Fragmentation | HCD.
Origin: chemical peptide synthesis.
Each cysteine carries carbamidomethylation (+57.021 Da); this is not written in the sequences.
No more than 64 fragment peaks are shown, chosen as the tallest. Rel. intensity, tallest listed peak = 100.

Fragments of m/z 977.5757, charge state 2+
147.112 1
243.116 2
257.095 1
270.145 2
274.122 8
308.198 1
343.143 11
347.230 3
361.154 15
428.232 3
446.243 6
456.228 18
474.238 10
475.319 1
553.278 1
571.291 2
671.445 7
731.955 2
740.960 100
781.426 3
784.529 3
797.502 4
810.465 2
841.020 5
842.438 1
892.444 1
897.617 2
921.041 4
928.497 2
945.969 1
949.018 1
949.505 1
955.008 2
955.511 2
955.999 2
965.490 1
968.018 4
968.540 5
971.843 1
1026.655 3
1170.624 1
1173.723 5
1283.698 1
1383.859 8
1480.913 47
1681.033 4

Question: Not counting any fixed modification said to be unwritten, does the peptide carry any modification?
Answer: Modifications to report: none.

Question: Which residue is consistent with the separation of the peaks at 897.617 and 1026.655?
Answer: A gap of 129.038 fits glutamate (E), residue mass 129.043.

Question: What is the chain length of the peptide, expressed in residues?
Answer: 17 amino acid residues.

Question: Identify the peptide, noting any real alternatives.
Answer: ICSLPPIFEILPVKSLK (99%)

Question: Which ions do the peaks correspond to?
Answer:
- 147.11: y1
- 274.12: b2
- 308.20: internal LPP
- 343.14: b3-H2O
- 347.23: y3
- 361.15: b3
- 446.24: a4
- 456.23: b4-H2O
- 474.24: b4
- 475.32: y4
- 553.28: b5-H2O
- 571.29: b5
- 671.45: y6
- 731.96: y13-H2O++
- 740.96: y13++
- 781.43: b7
- 784.53: y7
- 797.50: y14++
- 841.02: y15++
- 897.62: y8
- 921.04: y16++
- 928.50: b8
- 1026.66: y9
- 1170.62: b10
- 1173.72: y10
- 1283.70: b11
- 1383.86: y12
- 1480.91: y13
- 1681.03: y15

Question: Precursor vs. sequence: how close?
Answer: The theoretical m/z is 977.5759, which gives an error of -0.2 ppm.

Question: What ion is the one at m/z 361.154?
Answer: The annotation at m/z 361.154 is b3, which stands for the first 3 residues (ICS), charge 1+.

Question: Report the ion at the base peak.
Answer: m/z 740.960 is assigned as y13++, that is, the last 13 residues (PPIFEILPVKSLK), charge 2+.